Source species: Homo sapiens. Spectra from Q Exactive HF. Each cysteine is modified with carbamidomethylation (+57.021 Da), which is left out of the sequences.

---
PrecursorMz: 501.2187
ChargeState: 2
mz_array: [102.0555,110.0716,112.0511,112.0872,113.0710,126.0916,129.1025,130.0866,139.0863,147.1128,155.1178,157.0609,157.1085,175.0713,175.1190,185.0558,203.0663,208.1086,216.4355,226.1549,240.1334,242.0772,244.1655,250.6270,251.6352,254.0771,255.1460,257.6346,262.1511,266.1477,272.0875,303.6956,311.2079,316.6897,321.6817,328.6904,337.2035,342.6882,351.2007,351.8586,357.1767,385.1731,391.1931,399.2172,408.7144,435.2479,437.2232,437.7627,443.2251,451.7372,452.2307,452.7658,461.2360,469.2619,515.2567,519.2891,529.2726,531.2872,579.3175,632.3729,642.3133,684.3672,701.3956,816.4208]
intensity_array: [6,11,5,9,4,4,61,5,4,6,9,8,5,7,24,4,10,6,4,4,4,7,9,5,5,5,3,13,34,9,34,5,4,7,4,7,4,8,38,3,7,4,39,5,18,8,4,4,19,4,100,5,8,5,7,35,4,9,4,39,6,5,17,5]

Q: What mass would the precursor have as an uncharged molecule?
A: By the relation M = (m/z − 1.00728) × 2, M is 1000.423 Da.

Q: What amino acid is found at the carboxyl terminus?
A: Arginine, R.

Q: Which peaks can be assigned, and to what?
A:
175.1190  y1
262.1511  y2
391.1931  y3
519.2891  y4
632.3729  y5
316.6897  y5++
203.0663  b2
157.1085  y1-H2O
251.6352  y4-NH3++
701.3956  y6-H3PO4
351.2007  y6-H3PO4++
816.4208  y7-H3PO4
408.7144  y7-H3PO4++
185.0558  b2-H2O
272.0875  b3-H3PO4
385.1731  b4-H3PO4
642.3133  b6-H3PO4
175.0713  a2
452.2307  precursor-H3PO4++
102.0555  imm E
112.0872  imm R-NH3

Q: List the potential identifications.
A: SDS(ph)LKESR
Match confidence: 99%
Alternative assignments: none close

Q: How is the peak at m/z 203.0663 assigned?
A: The peak at m/z 203.0663 comes from b2, that is, the first 2 residues (SD), charge 1+.